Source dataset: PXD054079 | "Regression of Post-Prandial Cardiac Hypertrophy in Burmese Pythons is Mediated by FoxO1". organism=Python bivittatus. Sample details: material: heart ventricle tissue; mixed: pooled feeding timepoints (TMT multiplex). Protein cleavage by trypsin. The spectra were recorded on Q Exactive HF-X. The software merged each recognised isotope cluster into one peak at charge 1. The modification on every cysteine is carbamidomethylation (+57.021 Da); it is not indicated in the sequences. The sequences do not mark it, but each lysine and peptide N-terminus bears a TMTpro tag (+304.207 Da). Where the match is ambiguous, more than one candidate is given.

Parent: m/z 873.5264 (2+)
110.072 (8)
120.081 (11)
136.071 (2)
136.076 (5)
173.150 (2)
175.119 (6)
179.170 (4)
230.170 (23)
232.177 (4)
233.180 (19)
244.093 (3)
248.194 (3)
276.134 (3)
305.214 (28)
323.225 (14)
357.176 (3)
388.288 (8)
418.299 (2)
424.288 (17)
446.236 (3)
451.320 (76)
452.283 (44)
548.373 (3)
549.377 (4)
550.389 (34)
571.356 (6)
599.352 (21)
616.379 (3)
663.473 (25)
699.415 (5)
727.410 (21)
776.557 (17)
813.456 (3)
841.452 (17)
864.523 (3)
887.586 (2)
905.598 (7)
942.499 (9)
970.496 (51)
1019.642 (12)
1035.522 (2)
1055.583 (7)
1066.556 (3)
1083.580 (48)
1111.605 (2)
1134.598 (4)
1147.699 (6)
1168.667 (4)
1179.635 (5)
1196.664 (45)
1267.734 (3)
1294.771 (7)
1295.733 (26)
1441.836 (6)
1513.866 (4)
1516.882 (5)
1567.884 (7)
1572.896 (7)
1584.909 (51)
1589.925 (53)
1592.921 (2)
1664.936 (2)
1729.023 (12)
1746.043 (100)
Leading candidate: FFQNELLVK 99%
Monoisotopic mass: 1745.0373 Da
Precursor mass error: +0.5 ppm
Cleavages seen: 8 of 8
Termini: one end was not made by the enzyme
Ion assignments: 1746.043 p | 451.320 y1 | 970.496 b5 | 1083.580 b6 | 1196.664 b7 | 452.283 b1 | 550.389 y2 | 305.214 tag ion | 1295.733 b8 | 663.473 y3 | 727.410 b3 | 599.352 b2 | 424.288 a1 | 776.557 y4 | 841.452 b4 | 1019.642 y6 | 120.081 F immonium | 942.499 a5 | 1055.583 a6 | 905.598 y5 | 1294.771 y8 | 1147.699 y7 | 571.356 a2 | 699.415 a3 | 1179.635 b7-NH3 | 1168.667 a7 | 357.176 internal-NEL | 813.456 a4 | 244.093 internal-NE | 1267.734 a8 | 864.523 p-H2O²⁺ | 276.134 internal-FQ | 1066.556 b6-NH3 | 887.586 y5-H2O